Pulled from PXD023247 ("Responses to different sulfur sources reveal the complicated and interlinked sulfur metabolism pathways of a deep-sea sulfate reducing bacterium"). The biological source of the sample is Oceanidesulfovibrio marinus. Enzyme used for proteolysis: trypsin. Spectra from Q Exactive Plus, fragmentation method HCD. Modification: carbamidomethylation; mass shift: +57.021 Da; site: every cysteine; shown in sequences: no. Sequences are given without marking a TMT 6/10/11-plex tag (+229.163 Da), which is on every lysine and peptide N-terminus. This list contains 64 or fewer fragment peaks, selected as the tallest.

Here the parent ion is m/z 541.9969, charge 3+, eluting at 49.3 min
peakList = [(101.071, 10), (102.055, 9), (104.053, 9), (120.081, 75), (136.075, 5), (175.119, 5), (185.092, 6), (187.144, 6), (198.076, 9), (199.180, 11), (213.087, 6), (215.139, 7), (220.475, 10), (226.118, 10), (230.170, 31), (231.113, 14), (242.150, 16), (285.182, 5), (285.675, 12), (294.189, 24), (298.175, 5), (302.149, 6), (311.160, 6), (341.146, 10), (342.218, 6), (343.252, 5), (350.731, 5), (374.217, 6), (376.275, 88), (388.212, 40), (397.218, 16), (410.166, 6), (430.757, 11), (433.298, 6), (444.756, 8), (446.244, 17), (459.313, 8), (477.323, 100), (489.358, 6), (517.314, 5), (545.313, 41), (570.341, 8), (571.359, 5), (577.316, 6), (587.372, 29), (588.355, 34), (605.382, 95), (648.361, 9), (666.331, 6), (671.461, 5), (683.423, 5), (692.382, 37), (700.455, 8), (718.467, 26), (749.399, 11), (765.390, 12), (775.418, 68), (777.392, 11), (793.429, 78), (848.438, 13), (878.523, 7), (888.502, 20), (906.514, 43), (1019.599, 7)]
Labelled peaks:
376.28  y1+
477.32  y2+
605.38  y3+
718.47  y4+
446.24  b2+
545.31  b3+
692.38  b4+
793.43  b5+
906.51  b6+
1019.60  b7+
459.31  y2-H2O+
587.37  y3-H2O+
588.36  y3-NH3+
294.19  y3-H2O++
700.46  y4-H2O+
350.73  y4-H2O++
775.42  b5-H2O+
888.50  b6-H2O+
517.31  a3+
878.52  a6+
187.14  int(TL-CO)
215.14  int(TL)
242.15  int(LQ)
101.07  Q immonium
102.06  E immonium
120.08  F immonium
230.17  whole tag
Candidate: SEVFTLLQTK (very high)
Modifications: only the fixed ones | Precursor error: +2.4 ppm | Bond coverage: 8 of 9 | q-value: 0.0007 | Observed mass: 1622.969 Da | Order not fixed by the main ion series: S1-E2